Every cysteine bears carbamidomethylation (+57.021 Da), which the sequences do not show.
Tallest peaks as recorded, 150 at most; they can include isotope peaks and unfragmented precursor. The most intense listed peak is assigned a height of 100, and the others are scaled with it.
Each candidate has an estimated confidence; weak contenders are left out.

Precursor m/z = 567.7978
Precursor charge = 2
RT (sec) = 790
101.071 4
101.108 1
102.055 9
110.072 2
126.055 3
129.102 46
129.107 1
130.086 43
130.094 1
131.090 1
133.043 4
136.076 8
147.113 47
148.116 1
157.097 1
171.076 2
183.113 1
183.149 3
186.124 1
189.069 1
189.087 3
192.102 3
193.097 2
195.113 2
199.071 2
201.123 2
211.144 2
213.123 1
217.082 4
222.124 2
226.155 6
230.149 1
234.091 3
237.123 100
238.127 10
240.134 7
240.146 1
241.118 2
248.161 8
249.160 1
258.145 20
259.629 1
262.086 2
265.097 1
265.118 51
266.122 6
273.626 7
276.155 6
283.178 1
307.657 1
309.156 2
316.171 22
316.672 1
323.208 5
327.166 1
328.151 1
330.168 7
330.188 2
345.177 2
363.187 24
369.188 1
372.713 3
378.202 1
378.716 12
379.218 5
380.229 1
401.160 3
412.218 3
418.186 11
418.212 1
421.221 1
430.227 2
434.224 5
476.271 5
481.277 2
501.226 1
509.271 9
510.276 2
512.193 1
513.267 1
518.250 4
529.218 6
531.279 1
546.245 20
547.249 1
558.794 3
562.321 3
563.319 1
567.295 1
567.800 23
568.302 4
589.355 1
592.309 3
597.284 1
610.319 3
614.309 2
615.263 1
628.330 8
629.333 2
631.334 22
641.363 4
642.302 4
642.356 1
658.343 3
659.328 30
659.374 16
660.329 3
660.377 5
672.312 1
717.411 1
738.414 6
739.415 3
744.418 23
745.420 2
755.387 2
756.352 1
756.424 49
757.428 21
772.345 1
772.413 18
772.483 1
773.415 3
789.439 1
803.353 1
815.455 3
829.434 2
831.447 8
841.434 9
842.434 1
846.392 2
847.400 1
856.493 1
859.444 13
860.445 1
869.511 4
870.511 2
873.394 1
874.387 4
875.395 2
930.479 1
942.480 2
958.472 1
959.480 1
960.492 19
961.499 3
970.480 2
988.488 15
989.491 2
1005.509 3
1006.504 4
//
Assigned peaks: 147.11 y1+ +K | 276.16 y2+ +E | 363.19 y3+ +S | 476.27 y4+ +I | 589.36 y5+ +I | 717.41 y6+ +Q | 262.09 b2+ +CT | 418.19 b3+ +R | 546.25 b4+ +Q | 273.63 b4++ | 659.33 b5+ +I | 330.17 b5++ | 772.41 b6+ +I | 859.44 b7+ +S | 430.23 b7++ | 988.49 b8+ +E | 129.10 y1-H2O+ | 130.09 y1-NH3+ | 258.15 y2-H2O+ | 345.18 y3-H2O+ | 856.49 y7-NH3+ | 401.16 b3-NH3+ | 529.22 b4-NH3+ | 642.30 b5-NH3+ | 755.39 b6-NH3+ | 841.43 b7-H2O+ | 421.22 b7-H2O++ | 970.48 b8-H2O+ | 133.04 a1+ | 234.09 a2+ | 518.25 a4+ | 631.33 a5+ | 744.42 a6+ | 831.45 a7+ | 960.49 a8+ | 558.79 precursor-H2O++ | 567.80 precursor++ | 183.11 int(IS-H2O) | 189.09 int(SE-CO) | 199.07 int(SE-H2O) | 201.12 int(IS) | 217.08 int(SE) | 101.07 immonium Q | 101.11 immonium K | 102.06 immonium E | 131.09 y1-NH3+ isotope | 148.12 y1+ isotope | 547.25 b4+ isotope | 568.30 precursor++ isotope | 660.33 b5+ isotope | 745.42 a6+ isotope | 773.42 b6+ isotope | 842.43 b7-H2O+ isotope | 860.45 b7+ isotope | 961.50 a8+ isotope | 989.49 b8+ isotope
Peptide matches:
1) CTRQIISEK | 90%
Modified residues: only the fixed ones
Calculated monoisotopic mass: 1133.5863 Da
Precursor mass error: -4.6 ppm
Share of listed intensity explained: 52%
Backbone bonds with an ion: 7 of 8
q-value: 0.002
Neutral mass: 1133.581 Da
Order not fixed by the main ion series: C1-T2
Another precursor seems to contribute: TYIPPKGETK [z=2] - 248.16 y2+ | 265.12 b2+ | 378.20 b3+ | 434.22 y4+ | 562.32 y5+ | 659.37 y6+ | 756.42 y7+ | 757.43 b7+ | 869.51 y8+

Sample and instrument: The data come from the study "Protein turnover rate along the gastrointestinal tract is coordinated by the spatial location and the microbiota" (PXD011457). Species: Mus musculus. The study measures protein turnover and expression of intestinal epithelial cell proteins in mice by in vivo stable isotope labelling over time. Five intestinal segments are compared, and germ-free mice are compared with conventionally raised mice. Experimental condition: fraction: SAX fraction pH 11. Enzyme: trypsin. The experiment used HCD for fragmentation.